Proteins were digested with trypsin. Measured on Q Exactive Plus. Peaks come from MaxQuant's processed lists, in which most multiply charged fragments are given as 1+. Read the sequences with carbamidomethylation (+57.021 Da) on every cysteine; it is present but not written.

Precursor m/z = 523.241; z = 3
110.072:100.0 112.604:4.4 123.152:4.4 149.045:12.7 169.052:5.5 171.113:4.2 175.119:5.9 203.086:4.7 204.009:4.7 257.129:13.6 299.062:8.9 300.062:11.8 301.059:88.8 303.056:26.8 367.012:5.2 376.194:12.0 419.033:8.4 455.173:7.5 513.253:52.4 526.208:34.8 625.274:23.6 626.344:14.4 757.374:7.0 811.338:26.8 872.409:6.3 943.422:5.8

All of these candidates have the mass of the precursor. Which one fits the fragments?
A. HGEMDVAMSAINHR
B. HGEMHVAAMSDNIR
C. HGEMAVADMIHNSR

Final answer: C, HGEMAVADMIHNSR. Tally of matched b and y ions: 2 for A, 2 for B and 11 for C.

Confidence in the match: 99%
Assignments:
ion	m/z
y1	175.119
y3	376.194
y4	513.253
y4^2+	257.129
y5	626.344
y6	757.374
y7	872.409
b4	455.173
b5	526.208
b6	625.274
b8	811.338
internal AV	171.113
internal MA	203.086
imm. H	110.072